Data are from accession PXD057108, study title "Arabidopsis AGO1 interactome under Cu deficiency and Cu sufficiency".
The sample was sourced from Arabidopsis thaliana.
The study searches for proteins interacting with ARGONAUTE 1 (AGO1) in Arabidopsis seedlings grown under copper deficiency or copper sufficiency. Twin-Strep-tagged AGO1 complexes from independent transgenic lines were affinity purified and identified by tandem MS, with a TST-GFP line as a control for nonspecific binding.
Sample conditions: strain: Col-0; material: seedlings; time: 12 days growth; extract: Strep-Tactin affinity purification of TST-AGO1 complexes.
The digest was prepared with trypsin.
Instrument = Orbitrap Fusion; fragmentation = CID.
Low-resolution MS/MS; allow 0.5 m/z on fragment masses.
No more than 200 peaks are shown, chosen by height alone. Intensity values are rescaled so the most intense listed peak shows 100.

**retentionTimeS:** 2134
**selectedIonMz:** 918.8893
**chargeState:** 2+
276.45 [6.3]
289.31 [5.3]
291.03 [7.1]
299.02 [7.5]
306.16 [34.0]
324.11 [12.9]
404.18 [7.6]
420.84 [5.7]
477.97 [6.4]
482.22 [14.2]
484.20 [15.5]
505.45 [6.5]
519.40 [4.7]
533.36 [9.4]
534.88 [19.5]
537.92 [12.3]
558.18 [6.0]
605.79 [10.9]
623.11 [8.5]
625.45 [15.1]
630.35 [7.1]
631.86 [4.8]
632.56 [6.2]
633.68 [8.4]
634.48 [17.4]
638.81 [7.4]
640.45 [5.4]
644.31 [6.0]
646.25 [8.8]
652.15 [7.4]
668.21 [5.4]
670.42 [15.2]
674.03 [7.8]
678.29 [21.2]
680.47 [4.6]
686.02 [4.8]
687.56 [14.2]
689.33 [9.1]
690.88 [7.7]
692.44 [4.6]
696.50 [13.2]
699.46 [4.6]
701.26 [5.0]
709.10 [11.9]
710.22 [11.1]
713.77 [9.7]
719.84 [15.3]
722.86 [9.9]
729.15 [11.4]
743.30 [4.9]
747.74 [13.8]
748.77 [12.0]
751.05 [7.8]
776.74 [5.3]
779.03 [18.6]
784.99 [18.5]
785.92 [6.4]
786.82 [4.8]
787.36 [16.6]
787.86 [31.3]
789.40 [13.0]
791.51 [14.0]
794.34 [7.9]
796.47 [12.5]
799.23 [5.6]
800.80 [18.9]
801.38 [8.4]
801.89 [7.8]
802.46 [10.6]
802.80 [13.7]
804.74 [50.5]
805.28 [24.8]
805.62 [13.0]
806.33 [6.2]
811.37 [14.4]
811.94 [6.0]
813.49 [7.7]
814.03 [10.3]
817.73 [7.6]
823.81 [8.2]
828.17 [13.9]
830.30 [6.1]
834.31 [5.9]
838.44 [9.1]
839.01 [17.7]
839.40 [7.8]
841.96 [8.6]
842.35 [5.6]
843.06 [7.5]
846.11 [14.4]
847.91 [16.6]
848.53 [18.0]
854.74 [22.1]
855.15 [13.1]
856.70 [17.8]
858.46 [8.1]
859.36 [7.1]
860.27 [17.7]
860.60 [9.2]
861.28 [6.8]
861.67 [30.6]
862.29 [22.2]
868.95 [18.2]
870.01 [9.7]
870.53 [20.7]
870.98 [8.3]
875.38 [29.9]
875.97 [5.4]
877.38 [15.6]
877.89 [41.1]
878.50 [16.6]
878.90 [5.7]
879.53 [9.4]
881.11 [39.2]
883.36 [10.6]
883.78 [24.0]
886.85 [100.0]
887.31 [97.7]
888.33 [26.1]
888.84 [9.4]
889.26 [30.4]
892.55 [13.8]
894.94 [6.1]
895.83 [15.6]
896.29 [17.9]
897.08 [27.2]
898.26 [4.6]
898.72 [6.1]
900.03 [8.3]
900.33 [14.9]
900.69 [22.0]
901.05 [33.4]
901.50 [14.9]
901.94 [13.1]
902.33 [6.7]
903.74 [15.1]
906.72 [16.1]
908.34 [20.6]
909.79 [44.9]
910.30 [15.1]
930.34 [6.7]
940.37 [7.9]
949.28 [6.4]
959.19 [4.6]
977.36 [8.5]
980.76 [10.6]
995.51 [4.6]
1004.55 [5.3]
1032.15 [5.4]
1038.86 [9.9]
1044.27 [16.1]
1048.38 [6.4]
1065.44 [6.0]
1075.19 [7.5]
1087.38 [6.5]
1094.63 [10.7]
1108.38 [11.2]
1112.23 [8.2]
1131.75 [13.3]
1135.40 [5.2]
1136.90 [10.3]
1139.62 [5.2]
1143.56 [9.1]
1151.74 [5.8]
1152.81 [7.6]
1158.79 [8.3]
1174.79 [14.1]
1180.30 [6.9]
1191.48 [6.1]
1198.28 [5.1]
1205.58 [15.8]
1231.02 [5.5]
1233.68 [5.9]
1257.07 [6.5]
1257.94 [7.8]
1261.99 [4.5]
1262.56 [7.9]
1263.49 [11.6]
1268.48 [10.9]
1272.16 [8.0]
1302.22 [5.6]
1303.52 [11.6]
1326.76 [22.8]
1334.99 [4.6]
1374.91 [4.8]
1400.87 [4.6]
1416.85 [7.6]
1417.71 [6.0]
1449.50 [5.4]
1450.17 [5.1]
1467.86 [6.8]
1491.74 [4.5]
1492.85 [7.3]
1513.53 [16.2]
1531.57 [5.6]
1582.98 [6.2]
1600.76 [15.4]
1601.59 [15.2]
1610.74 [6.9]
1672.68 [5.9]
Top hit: VHSGMGETDM(+15.99)LQNDMR - probable, 95%
Precursor mass error: +2.2 ppm; Explained intensity: 9%; Order not fixed by the main ion series: V1-H2, G4-G6, D9-D14, M15-R16
Peak labels: 909.79 parent-H2O++, 306.16 y2+, 896.29 b9-H2O+, 1513.53 y13+ or b14-H2O+, 484.20 a5+, 1600.76 y14+, 1601.59 y14+ isotope, 324.11 b3+, 1268.48 y10+, 646.25 y5-NH3+, 404.18 y3-NH3+, 799.23 b8+, 1531.57 b14+, 1139.62 y9+